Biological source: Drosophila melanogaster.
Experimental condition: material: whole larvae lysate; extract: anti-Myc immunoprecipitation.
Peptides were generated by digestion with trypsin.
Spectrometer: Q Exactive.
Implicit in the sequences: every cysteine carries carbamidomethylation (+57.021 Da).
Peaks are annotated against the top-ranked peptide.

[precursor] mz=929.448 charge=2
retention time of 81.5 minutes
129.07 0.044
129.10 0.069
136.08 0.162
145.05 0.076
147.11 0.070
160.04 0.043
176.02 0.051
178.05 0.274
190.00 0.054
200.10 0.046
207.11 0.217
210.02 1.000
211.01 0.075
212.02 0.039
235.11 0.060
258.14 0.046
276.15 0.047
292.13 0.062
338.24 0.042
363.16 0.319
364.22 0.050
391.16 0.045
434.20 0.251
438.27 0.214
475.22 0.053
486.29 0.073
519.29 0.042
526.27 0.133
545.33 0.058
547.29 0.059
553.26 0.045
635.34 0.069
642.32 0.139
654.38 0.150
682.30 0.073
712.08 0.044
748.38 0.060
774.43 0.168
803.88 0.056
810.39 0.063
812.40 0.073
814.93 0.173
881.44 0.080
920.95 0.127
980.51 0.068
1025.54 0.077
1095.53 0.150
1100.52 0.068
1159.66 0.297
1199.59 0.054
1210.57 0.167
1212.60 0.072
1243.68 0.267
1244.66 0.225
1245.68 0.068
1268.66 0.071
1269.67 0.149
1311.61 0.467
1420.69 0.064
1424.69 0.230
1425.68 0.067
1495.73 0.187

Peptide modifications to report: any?
The answer is no.

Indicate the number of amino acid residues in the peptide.
Residue count: 16.

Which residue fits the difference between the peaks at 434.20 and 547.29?
It works out to 113.09, which fits leucine or isoleucine (L/I) (residue mass 113.08).

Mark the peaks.
147.11 is y1 +K, 276.15 is y2 +E, 553.26 is y4 +NY, 682.30 is y5 +E, 810.39 is y6 +K, 881.44 is y7 +A, 980.51 is y8 +V, 1095.53 is y9 +D, 1210.57 is y10 +D, 1311.61 is y11 +T, 1424.69 is y12 +L, 1495.73 is y13 +A, 748.38 is y13(2+), 812.40 is y14(2+) +Q, 235.11 is b2 +AY, 363.16 is b3 +Q, 434.20 is b4 +A, 547.29 is b5 +L, 129.10 is y1-18, 258.14 is y2-18, 803.88 is y14-17(2+), 207.11 is a2, 519.29 is a5, 920.95 is parent-17(2+), 136.08 is Imm-Y

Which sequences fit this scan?
AYQALTDDVAKENYEK, 0.99

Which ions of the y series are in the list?
y1, y2, y4, y5, y6, y7, y8, y9, y10, y11, y12, y13 and y14.